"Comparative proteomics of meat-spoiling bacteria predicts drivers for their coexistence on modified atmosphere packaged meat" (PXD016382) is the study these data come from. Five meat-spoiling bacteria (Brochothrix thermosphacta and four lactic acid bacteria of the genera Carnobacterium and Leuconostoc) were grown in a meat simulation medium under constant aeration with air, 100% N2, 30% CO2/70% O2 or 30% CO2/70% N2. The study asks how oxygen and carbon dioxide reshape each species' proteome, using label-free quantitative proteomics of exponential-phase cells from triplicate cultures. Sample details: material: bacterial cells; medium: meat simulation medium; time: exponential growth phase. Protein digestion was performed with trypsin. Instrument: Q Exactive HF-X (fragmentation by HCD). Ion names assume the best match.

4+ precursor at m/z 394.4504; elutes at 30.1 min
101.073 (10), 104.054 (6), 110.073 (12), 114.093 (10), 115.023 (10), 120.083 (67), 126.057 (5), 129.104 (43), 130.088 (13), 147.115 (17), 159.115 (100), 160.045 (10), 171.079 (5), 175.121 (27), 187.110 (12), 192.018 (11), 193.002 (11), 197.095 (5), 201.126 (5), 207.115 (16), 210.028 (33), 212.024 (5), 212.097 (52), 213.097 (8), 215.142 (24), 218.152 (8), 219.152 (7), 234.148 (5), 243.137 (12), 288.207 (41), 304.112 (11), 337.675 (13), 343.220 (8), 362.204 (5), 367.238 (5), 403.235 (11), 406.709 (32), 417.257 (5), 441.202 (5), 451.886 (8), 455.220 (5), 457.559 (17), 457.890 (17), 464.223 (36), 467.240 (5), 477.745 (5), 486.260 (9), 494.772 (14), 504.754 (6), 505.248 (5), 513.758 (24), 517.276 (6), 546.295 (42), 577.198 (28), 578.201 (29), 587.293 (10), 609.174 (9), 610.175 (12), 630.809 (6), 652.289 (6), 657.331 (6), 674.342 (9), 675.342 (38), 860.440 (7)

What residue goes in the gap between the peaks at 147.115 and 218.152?
It works out to 71.037, which fits alanine (A) (residue mass 71.037).

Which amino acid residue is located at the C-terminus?
Lysine, written K.

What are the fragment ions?
101.07,Q immonium
110.07,H immonium
120.08,F immonium
129.10,y1-H2O
130.09,y1-NH3
147.12,y1
159.12,a2
187.11,b2
201.13,y2-NH3
218.15,y2
406.71,y7^2
455.22,y8-H2O^2
464.22,y8^2
504.75,y9-H2O^2
505.25,y9-NH3^2
513.76,y9^2
587.29,y10^2
630.81,y11^2

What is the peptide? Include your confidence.
SVQSFVDHDREGAK
Assignment confidence: firm
Other possibilities: none in contention

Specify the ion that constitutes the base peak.
m/z 159.115 is identified as a2, representing the first 2 residues (SV), charge 1+, minus CO.

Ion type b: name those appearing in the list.
b2.